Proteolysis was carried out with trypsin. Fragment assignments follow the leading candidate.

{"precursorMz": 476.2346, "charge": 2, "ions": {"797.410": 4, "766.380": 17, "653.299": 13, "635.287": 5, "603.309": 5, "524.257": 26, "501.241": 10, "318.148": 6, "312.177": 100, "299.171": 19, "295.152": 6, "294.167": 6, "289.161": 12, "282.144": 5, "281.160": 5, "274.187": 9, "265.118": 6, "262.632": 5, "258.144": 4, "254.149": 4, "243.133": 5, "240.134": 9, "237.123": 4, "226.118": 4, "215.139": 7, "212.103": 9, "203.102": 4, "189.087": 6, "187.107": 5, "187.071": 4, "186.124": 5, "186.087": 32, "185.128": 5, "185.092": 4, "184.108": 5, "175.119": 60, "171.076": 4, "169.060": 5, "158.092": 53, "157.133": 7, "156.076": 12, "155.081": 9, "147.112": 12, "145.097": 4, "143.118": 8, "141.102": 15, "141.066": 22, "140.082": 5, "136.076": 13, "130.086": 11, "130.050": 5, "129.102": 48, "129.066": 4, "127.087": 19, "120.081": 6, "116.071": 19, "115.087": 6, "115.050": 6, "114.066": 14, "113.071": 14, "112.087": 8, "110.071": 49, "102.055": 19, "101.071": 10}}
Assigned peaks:
  175.119 y1
  312.177 y2
  524.257 y4
  262.632 y4^2
  653.299 y5
  766.380 y6
  186.087 b2
  299.171 b3
  294.167 y2-H2O
  295.152 y2-NH3
  635.287 y5-H2O
  318.148 y5-H2O^2
  169.060 b2-NH3
  281.160 b3-H2O
  282.144 b3-NH3
  158.092 a2
  157.133 internal-AL-CO
  185.128 internal-AL
  215.139 internal-LE-CO
  243.133 internal-LE
  102.055 Imm-E
  110.071 Imm-H
  112.087 Imm-R-NH3
Assignment: NALEPDHR
Est. probability: 0.98
Modifications: none
Molecular formula: C39H62N14O14
Theoretical neutral mass: 950.4570 Da
Intensity explained: 55%
Backbone bonds with an ion: 5 of 7